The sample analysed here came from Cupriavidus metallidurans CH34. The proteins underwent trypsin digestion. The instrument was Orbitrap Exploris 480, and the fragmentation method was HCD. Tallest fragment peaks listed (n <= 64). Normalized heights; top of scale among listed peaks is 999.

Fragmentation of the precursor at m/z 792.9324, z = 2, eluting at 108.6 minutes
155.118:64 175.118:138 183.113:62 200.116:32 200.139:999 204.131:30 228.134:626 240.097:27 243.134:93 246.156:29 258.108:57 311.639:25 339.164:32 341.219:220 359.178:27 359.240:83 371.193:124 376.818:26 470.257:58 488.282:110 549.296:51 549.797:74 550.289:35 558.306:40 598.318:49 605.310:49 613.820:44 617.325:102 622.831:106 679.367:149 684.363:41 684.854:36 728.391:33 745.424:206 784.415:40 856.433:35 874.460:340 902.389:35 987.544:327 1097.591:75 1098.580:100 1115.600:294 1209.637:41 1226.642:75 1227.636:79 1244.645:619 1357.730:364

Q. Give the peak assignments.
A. 175.118 y1 +R, 246.156 y2 +A, 359.240 y3 +I, 488.282 y4 +E, 617.325 y5 +E, 745.424 y6 +K, 874.460 y7 +E, 987.544 y8 +I, 1115.600 y9 +Q, 558.306 y9²⁺, 1244.645 y10 +E, 622.831 y10²⁺, 1357.730 y11 +I, 679.367 y11²⁺, 228.134 b2 +NI, 341.219 b3 +I, 470.257 b4 +E, 598.318 b5 +Q, 1097.591 b9, 549.296 b9²⁺, 1226.642 b10 +E, 613.820 b10²⁺, 728.391 y6-NH3, 1098.580 y9-NH3, 549.797 y9-NH3²⁺, 1227.636 y10-NH3, 605.310 b10-NH3²⁺, 200.139 a2, 784.415 precursor-NH3²⁺, 240.097 int(EQ-H2O), 243.134 int(IE), 258.108 int(EQ), 371.193 int(IEQ)

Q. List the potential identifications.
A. NIIEQIEKEEIAR 99%

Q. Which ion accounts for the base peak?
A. That's a2 at m/z 200.139, in other words the first 2 residues (NI), charge 1+, minus CO.

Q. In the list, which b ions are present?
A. b2, b3, b4, b5, b9 and b10.

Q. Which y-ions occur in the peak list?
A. y1, y2, y3, y4, y5, y6, y7, y8, y9, y10 and y11.